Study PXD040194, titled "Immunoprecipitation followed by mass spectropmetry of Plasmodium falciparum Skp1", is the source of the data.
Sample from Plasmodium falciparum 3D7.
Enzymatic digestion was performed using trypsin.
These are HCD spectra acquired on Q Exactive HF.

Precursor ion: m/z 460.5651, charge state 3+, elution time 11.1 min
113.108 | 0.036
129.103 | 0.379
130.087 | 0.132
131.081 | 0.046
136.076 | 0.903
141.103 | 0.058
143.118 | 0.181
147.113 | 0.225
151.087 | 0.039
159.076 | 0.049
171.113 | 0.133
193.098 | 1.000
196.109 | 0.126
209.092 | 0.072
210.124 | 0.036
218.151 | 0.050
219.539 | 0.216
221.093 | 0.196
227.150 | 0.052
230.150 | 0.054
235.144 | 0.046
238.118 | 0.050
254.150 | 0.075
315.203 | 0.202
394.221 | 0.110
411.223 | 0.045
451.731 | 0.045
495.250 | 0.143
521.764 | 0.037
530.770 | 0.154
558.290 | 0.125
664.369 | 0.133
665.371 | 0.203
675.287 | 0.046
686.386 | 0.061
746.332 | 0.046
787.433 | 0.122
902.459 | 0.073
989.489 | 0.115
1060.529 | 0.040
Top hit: GYVASDTKNEPAK (99%)
Modified residues: none
Elemental formula: C59H94N16O22
Mass error: +0.4 ppm
Cleavages seen: 10 of 12
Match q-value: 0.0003
Protein: Elongation factor 1-alpha (PF3D7_1357000, Q8I0P6)
Organism: Plasmodium falciparum
Precursor neutral mass: 1378.673 Da
Order not fixed by the main ion series: G1-Y2, N9-E10
Peaks accounted for:
129.103,y1-H2O
130.087,y1-NH3
131.081,internal AS-CO
136.076,Imm-Y
143.118,internal VA-CO
147.113,y1
159.076,internal AS
171.113,internal VA
193.098,a2
218.151,y2
221.093,b2
230.150,internal TK
315.203,y3
394.221,y7 2+
451.731,y8 2+
495.250,y9 2+
521.764,y10-H2O 2+
530.770,y10 2+
558.290,y5
686.386,y6
787.433,y7
902.459,y8
989.489,y9
1060.529,y10